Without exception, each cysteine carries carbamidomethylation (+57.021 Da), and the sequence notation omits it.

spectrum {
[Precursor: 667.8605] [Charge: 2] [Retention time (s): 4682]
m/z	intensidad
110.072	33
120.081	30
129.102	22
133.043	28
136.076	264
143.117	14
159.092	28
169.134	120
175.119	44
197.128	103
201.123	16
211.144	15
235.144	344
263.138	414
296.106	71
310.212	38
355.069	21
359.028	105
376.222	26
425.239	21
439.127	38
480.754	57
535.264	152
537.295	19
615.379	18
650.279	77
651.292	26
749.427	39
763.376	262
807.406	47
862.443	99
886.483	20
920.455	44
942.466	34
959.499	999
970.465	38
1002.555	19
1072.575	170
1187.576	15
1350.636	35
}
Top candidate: VYLPVLDSICR
Confidence: high
Formula: C60H99N15O17S
Calculated mass: 1333.7064 Da
Mass error: +0.0 ppm
Protein match: Dynein, axonemal, heavy chain 3, isoform D (Dnah3, Q9VZ77)
Observed mass: 1333.706 Da
Stretches of unproven order: V1-Y2, L6-D7, S8-C10
Peak identities: y8 = 959.499, b2 = 263.138, a2 = 235.144, imm Y = 136.076, y6 = 763.376, y9 = 1072.575, y4 = 535.264, internal-PV-CO = 169.134, internal-PV = 197.128, y7 = 862.443, y1 = 175.119, internal-LPV = 310.212, y8-NH3 = 942.466, imm C(cam) = 133.043, b3 = 376.222, internal-PVLD = 425.239, internal-SI = 201.123, internal-LP = 211.144
Likely co-fragmented peptide: CYDVLYDDAHVFLQSR, 3+, precursor 667.64. Ions: b3 = 439.127, y6 = 749.427, y7 = 886.483, y10 = 1187.576, y11 = 1350.636

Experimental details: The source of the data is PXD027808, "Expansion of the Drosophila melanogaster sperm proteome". The sample was sourced from Drosophila melanogaster. Conditions of this sample: strain: w1118; material: sperm from seminal vesicles; time: 7 days old; medium: cornmeal medium. The proteins had been digested by trypsin. Data acquired on Q Exactive.